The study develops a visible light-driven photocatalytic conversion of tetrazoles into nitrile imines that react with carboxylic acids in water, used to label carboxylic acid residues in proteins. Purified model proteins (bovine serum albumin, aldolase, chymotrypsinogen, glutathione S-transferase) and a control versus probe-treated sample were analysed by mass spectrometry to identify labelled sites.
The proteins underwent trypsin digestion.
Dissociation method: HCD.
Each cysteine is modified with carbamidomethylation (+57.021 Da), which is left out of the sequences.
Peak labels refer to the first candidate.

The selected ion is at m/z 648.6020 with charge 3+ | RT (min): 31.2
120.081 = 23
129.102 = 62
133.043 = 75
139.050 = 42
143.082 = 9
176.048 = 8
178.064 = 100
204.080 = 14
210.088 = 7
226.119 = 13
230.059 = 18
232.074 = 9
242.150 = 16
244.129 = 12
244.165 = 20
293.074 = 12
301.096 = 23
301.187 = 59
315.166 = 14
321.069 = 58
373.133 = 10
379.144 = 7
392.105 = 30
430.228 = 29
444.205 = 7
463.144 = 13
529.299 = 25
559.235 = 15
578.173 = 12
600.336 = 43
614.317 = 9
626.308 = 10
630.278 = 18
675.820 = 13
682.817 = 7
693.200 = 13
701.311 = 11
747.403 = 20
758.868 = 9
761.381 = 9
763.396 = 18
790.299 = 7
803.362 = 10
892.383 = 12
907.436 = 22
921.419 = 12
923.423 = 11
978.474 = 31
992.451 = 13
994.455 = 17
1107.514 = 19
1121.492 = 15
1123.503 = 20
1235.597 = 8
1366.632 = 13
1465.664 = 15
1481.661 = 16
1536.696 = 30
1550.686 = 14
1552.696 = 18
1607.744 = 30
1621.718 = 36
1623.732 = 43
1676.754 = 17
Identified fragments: none
Peptide: none found